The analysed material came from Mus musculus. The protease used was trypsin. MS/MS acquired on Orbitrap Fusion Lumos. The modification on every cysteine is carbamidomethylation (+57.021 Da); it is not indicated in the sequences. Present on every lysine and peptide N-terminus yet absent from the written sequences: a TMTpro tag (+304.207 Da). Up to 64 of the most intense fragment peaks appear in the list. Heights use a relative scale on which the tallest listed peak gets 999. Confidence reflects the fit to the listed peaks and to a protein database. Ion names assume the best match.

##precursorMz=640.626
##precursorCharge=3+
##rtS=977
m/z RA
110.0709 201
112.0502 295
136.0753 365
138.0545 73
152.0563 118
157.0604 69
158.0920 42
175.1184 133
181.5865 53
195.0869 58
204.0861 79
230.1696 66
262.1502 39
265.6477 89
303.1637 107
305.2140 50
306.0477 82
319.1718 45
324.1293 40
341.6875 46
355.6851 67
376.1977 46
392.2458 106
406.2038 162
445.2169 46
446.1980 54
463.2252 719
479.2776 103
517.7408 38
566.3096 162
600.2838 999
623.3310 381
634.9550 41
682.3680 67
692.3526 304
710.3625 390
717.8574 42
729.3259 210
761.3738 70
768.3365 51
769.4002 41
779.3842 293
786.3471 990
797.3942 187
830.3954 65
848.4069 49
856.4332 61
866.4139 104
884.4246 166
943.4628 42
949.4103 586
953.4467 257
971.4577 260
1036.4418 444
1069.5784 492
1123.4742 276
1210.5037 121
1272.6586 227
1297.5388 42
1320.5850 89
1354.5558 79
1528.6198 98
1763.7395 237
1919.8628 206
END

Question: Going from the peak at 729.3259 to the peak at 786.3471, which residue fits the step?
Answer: For a gap of 57.0212, the match is glycine (G), with residue mass 57.0215.

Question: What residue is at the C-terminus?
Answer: R (arginine).

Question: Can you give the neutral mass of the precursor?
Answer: Applying (m/z − 1.00728) × 3 yields 1918.856 Da.

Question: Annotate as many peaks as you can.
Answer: {"y1 +R": 175.1184, "y2 +S": 262.1502, "y3 +G": 319.1718, "y4 +S": 406.2038, "y5 +G": 463.2252, "y6 +H": 600.2838, "y7 +Q[+0.9840]": 729.3259, "y8 +G": 786.3471, "y9 +Y": 949.4103, "y10 +S": 1036.4418, "y11 +S": 1123.4742, "y12 +S": 1210.5037, "y13 +S": 1297.5388, "y14 +G": 1354.5558, "y16 +SS": 1528.6198, "b1 +S": 392.2458, "b2 +S": 479.2776, "b3 +S": 566.3096, "b4 +G": 623.3310, "b5 +S": 710.3625, "b6 +S": 797.3942, "b7 +S": 884.4246, "b8 +S": 971.4577, "b11 +YGQ[+0.9840]": 1320.5850, "y1-NH3": 158.0920, "y5-H2O": 445.2169, "y5-NH3": 446.1980, "y8-H2O": 768.3365, "b5-H2O": 692.3526, "b6-H2O": 779.3842, "b7-H2O": 866.4139, "b8-H2O": 953.4467, "a5": 682.3680, "a6": 769.4002, "a7": 856.4332, "a8": 943.4628, "parent-NH3^3+": 634.9550, "parent": 1919.8628, "int. HG": 195.0869, "int. GQ[+0.9840]H": 324.1293, "immonium H": 110.0709, "immonium Y": 136.0753, "tag ion": 305.2140}

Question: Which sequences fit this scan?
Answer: SSSGSSSSYGQ[+0.9840]HGSGSR 0.99

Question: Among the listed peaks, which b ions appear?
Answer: b1, b2, b3, b4, b5, b6, b7, b8 and b11.

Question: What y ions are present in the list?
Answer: y1, y2, y3, y4, y5, y6, y7, y8, y9, y10, y11, y12, y13, y14 and y16.

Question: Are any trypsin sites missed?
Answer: There are none.